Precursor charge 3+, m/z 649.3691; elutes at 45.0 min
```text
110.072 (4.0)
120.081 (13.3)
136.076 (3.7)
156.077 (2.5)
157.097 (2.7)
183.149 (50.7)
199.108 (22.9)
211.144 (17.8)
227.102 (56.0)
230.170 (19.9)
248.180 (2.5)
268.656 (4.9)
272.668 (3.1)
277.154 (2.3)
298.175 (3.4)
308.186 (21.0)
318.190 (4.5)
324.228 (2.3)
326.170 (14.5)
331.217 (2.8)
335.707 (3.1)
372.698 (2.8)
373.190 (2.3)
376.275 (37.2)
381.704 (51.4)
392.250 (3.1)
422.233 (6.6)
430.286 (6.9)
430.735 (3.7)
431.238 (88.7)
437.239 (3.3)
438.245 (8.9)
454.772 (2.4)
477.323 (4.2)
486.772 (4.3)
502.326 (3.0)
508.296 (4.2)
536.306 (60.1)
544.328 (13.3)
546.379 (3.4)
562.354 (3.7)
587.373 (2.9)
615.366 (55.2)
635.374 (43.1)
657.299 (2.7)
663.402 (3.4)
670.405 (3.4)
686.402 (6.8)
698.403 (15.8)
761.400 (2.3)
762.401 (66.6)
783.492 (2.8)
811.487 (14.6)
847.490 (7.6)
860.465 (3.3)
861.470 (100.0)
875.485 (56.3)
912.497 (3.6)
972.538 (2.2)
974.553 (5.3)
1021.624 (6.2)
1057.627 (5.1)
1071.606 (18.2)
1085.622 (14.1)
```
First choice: [TMT6plex]-TVNAM[Oxidation]LPLPEVC[Carbamidomethyl]K[TMT6plex] - 0.99
Molecular formula: C80[13C]8H150N18[15N]2O24S2
Error: +3.7 ppm
Intensity explained: 82%
Backbone bonds with an ion: 11 of 12
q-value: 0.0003
From protein: Thymidylate kinase (tmk, A0ABX6NF78)
Protein positions: 187-199
Organism: Oceanidesulfovibrio marinus
Stretches of unproven order: P9-E10
Ion assignments: y5 (861.470), y5^2+ (431.238), b5 (762.401), y2 (536.306), b6 (875.485), internal PE (227.102), b4 (615.366), internal LP-28 (183.149), y3 (635.374), y1 (376.275), internal PE-28 (199.108), tag ion (230.170), y7 (1071.606), internal LP (211.144), b5-64 (698.403), b6-64 (811.487), internal PEV (326.170), b8 (1085.622), b3 (544.328), a6 (847.490), b2 (430.286), y5-18^2+ (422.233), b8-64 (1021.624), y6 (974.553), a8 (1057.627), y2^2+ (268.656), y3^2+ (318.190), internal PLPE (437.239), a4 (587.373), b1 (331.217), internal LPL (324.228), b7 (972.538)

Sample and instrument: Derived from Oceanidesulfovibrio marinus. Sample conditions: run type: fraction series; strain: CS1; material: cells. Digest: trypsin. Peptides were fragmented with HCD and the spectra were recorded on Q Exactive Plus.